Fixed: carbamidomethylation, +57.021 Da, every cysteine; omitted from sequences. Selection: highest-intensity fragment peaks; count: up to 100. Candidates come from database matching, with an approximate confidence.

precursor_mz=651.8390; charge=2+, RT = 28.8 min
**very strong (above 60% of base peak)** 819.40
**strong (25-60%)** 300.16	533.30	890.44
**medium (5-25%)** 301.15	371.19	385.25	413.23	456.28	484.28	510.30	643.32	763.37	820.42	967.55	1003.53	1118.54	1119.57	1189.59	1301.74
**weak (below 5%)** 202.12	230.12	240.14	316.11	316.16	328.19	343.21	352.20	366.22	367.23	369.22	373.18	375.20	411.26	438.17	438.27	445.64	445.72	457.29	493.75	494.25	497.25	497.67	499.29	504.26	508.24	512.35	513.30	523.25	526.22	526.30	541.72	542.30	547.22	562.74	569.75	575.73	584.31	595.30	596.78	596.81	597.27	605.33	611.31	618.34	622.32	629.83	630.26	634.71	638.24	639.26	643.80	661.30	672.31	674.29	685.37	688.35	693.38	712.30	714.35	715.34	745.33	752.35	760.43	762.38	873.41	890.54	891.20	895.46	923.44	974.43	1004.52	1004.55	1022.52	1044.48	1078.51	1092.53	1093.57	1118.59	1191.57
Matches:
1. LADIAGNDPAAFK (secure, 99%)
Formula: C58H91N15O19; Matched intensity: 57%; Bonds covered: 7 of 12; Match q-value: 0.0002; Protein match: Large ribosomal subunit protein bL20 (rplT, B8H308); Position in protein: 95-107; Species: Caulobacter vibrioides; Order not fixed by the main ion series: N7-D8, P9-K13
Peak annotations:
ion	m/z
b3	300.16
y6-NH3++	316.16
internal-ADIA	371.19
y7-NH3++	373.18
a4	385.25
b4	413.23
y9++	445.72
a5	456.28
b5	484.28
y10-NH3++	493.75
y5	533.30
y12++	595.30
prec-NH3++	643.32
b8-H2O	752.35
y7	762.38
y8	819.40
y9-NH3	873.41
y9	890.44
y10	1003.53
y11	1118.54
y12	1189.59

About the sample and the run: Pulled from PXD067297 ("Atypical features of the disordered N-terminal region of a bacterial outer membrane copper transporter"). The origin of the sample is Caulobacter vibrioides NA1000. Sample conditions: strain: NA1000; medium: PYE. Peptides were produced with trypsin as the protease. The experiment used timsTOF Pro as its mass spectrometer.